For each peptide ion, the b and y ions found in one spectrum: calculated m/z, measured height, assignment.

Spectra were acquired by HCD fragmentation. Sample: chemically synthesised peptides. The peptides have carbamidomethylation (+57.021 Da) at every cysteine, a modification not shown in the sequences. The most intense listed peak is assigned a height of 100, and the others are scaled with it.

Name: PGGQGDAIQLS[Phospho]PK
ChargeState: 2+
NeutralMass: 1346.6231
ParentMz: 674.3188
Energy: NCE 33
mz: [147.113, 155.081, 212.103, 244.166, 340.162, 411.164, 512.210, 696.331, 765.391, 824.390, 836.428, 1008.476, 1193.556, 1250.578]
height: [43, 66, 54, 100, 63, 29, 39, 21, 18, 14, 26, 51, 14, 30]
assignment: ["y1", "b2", "b3", "y2", "b4", "y3", "b6", "b8", "y6", "b9", "y7", "y9", "y11", "y12"]

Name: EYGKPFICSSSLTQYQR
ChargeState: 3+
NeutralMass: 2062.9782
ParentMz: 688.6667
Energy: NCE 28
mz: [175.119, 303.178, 348.177, 466.241, 594.299, 695.347, 722.351, 793.885, 808.431, 835.435, 886.443, 895.463, 982.495, 1069.527, 1229.558]
height: [19, 7, 5, 25, 33, 100, 8, 11, 30, 7, 17, 36, 23, 25, 13]
assignment: ["y1", "y2", "y5++", "y3", "y4", "y5", "b6", "y13++", "y6", "b7", "y15++", "y7", "y8", "y9", "y10"]

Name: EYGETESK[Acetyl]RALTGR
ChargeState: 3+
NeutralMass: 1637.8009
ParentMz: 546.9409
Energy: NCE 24
mz: [293.113, 333.188, 337.209, 422.262, 446.272, 465.778, 517.309, 530.299, 580.823, 645.344, 673.855, 755.386]
height: [4, 4, 4, 3, 2, 23, 2, 32, 100, 11, 79, 4]
assignment: ["b2", "y3", "y6++", "y7++", "y4", "y8++", "y5", "y9++", "y10++", "y11++", "y12++", "y13++"]

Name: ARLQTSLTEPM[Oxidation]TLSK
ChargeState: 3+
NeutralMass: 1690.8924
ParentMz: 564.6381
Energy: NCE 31
mz: [147.113, 228.146, 234.145, 235.148, 285.672, 329.188, 341.230, 346.686, 347.229, 385.730, 436.253, 448.277, 469.288, 570.336, 595.312, 657.368, 692.365, 770.452, 821.407, 871.500, 922.455, 1000.542, 1035.539]
height: [5, 1, 9, 2, 2, 4, 1, 29, 2, 2, 12, 7, 9, 12, 5, 42, 100, 32, 14, 24, 24, 12, 4]
assignment: ["y1", "b2", "y2", "b4++", "b5++", "b6++", "b3", "y6++", "y3", "b7++", "b8++", "y4", "b4", "b5", "y5", "b6", "y6", "b7", "y7", "b8", "y8", "b9", "y9"]

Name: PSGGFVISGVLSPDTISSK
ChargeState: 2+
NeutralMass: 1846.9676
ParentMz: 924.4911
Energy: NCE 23
mz: [147.113, 185.092, 234.145, 242.114, 299.135, 321.177, 434.261, 446.203, 535.309, 545.272, 658.356, 745.388, 747.388, 775.427, 802.409, 832.449, 834.420, 901.478, 947.504, 1014.562, 1046.573, 1101.594, 1103.594, 1190.626, 1303.710, 1313.674, 1402.779, 1527.805]
height: [2, 2, 6, 2, 3, 25, 3, 33, 16, 74, 84, 34, 61, 2, 11, 3, 76, 49, 63, 51, 10, 30, 53, 100, 58, 9, 16, 7]
assignment: ["y1", "b2", "y2", "b3", "b4", "y3", "y4", "b5", "y5", "b6", "b7", "b8", "y7", "y15++", "b9", "y17++", "y8", "b10", "y9", "b11", "y10", "b12", "y11", "y12", "y13", "b14", "y14", "b16"]

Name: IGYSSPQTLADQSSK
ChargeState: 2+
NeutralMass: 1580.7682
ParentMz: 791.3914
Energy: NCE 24
mz: [147.113, 171.113, 234.145, 321.177, 334.176, 421.208, 449.235, 508.240, 537.775, 564.262, 581.291, 624.807, 635.299, 706.339, 733.352, 734.849, 748.384, 834.399, 849.431, 947.483, 977.490, 1018.520, 1074.543, 1133.547, 1161.575, 1248.607, 1261.606, 1411.670, 1468.691]
height: [2, 4, 4, 7, 14, 8, 9, 13, 25, 13, 10, 4, 25, 18, 3, 10, 10, 2, 12, 5, 4, 3, 100, 4, 26, 24, 2, 1, 3]
assignment: ["y1", "b2", "y2", "y3", "b3", "b4", "y4", "b5", "y10++", "y5", "y11++", "y12++", "y6", "y13++", "b7", "y14++", "y7", "b8", "y8", "b9", "y9", "b10", "y10", "b11", "y11", "y12", "b12", "y13", "y14"]

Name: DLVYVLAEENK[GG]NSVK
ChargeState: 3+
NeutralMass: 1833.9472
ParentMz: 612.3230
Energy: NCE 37
mz: [147.113, 229.118, 328.187, 447.256, 491.250, 531.265, 689.394, 803.437, 932.480, 1061.522, 1132.559, 1245.643]
height: [19, 100, 27, 11, 6, 2, 10, 9, 10, 15, 20, 9]
assignment: ["y1", "b2", "b3", "y4", "b4", "y8++", "y5", "y6", "y7", "y8", "y9", "y10"]

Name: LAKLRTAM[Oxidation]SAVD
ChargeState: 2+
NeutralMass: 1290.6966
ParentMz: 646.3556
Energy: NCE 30
mz: [134.045, 185.128, 233.113, 313.223, 391.182, 426.307, 451.268, 494.784, 530.303, 554.295, 579.837, 582.409, 589.814, 683.456, 754.493, 866.404, 901.529, 979.488, 988.561, 1059.598, 1107.583]
height: [3, 16, 25, 2, 3, 4, 4, 14, 100, 13, 59, 5, 4, 3, 7, 7, 10, 9, 4, 31, 6]
assignment: ["y1", "b2", "y2", "b3", "y4", "b4", "b8++", "b9++", "b10++", "y10++", "b11++", "b5", "y11++", "b6", "b7", "y8", "b8", "y9", "b9", "b10", "y10"]

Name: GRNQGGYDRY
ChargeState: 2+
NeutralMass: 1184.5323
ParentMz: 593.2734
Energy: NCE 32
mz: [182.081, 214.130, 328.173, 338.182, 453.209, 456.231, 502.736, 513.253, 564.763, 570.274, 616.273, 673.294, 730.315, 733.338, 848.365, 858.374, 972.417]
height: [14, 14, 17, 84, 9, 12, 45, 6, 3, 14, 6, 13, 48, 17, 100, 22, 42]
assignment: ["y1", "b2", "b3", "y2", "y3", "b4", "b9++", "b5", "y9++", "b6", "y4", "y5", "y6", "b7", "b8", "y7", "y8"]

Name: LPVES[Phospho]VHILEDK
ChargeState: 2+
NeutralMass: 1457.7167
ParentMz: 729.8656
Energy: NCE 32
mz: [147.113, 211.144, 262.140, 310.213, 391.182, 421.694, 439.255, 504.266, 617.350, 673.324, 754.409, 842.381, 853.478, 955.465, 1020.476, 1068.549, 1149.519, 1197.592, 1248.587]
height: [40, 60, 72, 21, 27, 8, 15, 59, 37, 100, 53, 20, 21, 18, 15, 7, 16, 7, 25]
assignment: ["y1", "b2", "y2", "b3", "y3", "b7++", "b4", "y4", "y5", "y11++", "y6", "b7", "y7", "b8", "y8", "b9", "y9", "b10", "y10"]

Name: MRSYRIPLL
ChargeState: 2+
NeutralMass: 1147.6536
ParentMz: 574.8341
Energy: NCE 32
mz: [132.102, 245.186, 288.149, 342.239, 347.676, 375.181, 404.218, 452.745, 509.287, 774.487, 861.519]
height: [15, 17, 37, 70, 92, 13, 20, 18, 38, 18, 100]
assignment: ["y1", "y2", "b2", "y3", "b5++", "b3", "b6++", "b7++", "b8++", "y6", "y7"]